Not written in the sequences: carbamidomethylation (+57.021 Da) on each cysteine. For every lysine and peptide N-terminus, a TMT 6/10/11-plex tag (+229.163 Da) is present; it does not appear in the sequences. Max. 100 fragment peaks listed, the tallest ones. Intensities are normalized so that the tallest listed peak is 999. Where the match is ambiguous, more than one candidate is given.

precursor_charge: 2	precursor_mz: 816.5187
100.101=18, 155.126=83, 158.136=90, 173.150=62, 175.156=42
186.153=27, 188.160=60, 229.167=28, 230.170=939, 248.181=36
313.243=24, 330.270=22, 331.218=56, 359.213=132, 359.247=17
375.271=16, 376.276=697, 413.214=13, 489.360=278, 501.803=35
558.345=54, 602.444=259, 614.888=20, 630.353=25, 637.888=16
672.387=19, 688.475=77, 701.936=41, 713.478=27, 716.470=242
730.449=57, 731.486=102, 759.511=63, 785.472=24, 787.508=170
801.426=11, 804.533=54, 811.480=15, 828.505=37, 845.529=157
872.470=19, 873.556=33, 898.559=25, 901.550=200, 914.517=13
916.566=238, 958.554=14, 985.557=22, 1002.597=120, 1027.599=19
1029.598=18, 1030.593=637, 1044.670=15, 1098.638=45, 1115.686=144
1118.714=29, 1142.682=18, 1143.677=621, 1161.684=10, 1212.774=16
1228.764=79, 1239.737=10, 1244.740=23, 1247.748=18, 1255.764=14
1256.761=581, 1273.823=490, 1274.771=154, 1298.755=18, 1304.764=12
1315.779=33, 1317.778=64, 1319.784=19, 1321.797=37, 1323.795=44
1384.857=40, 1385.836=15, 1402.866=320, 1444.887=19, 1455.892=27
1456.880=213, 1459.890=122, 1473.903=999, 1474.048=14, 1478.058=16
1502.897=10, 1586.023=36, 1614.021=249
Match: EKANELLK
ID confidence: 99%
Elemental formula: C65[13C]12H133N14[15N]3O20; Precursor mass error: +0.1 ppm; Cleavages seen: 7 of 7; Protein match: Fructose-bisphosphate aldolase class 1 (fda, P67472); Species: Staphylococcus aureus; Measured neutral mass: 1631.023 Da
Peak identities:
mz,ion
230.170,whole tag
331.218,a1
359.213,b1
359.247,y1-NH3
376.276,y1
489.360,y2
602.444,y3
672.387,internal KANE
688.475,a2
713.478,y4-H2O
716.470,b2
731.486,y4
759.511,a3
787.508,b3
828.505,y5-NH3
845.529,y5
873.556,a4
898.559,y6-H2O
901.550,b4
916.566,y6
1002.597,a5
1030.593,b5
1115.686,a6
1143.677,b6
1228.764,a7
1239.737,b7-NH3
1256.761,b7
1273.823,y7

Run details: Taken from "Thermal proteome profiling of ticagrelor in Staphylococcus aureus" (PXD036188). Organism of origin: Staphylococcus aureus. Proteins were cut into peptides with trypsin. Run on Q Exactive.